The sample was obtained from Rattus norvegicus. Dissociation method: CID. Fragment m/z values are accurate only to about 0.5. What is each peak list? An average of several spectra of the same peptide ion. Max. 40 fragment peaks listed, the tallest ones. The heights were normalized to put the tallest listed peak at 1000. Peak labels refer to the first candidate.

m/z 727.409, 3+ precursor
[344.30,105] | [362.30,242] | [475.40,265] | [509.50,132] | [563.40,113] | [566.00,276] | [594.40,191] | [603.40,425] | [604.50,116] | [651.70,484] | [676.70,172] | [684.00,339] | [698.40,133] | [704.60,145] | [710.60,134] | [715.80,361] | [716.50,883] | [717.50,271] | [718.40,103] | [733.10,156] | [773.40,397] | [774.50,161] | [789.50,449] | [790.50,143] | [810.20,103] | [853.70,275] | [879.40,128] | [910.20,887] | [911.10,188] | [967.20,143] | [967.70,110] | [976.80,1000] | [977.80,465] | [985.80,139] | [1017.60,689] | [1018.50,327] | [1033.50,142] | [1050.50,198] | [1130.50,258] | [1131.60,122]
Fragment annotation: 362.30 y3 +NTK, 475.40 y4 +L, 603.40 y5 +Q, 716.50 y6 +L, 879.40 y7 +Y, 1050.50 y9 +GN, 704.60 y12++ +PFI, 985.80 y18++, 563.40 b6, 773.40 b8 +PL, 509.50 b10++ +PF, 1130.50 b11 +I, 566.00 b11++, 594.40 b12++ +G, 651.70 b13++ +N, 733.10 b14++ +Y, 789.50 b15++ +L, 853.70 b16++ +Q, 910.20 b17++ +L, 967.20 b18++ +N, 344.30 y3-H2O, 698.40 y6-H2O, 1033.50 y9-NH3, 1017.60 b10 or b19++, 604.50 y5 13C, 717.50 y6 13C, 774.50 b8 13C, 1131.60 b11 13C
Candidate sequences:
1. LPPGPTPLPFIGNYLQLNTK 0.99
Modified residues: none; Calculated monoisotopic mass: 2179.2041 Da; Explained intensity: 70%; Backbone bonds with an ion: 12 of 19; Protein: Cytochrome P450 2A1 (Cyp2a1, P11711); Residues: 32-51; Taxon: Rattus norvegicus; Order taken from the database: L1-P2, P3-T6, P7-L8, P9-F10, T19-K20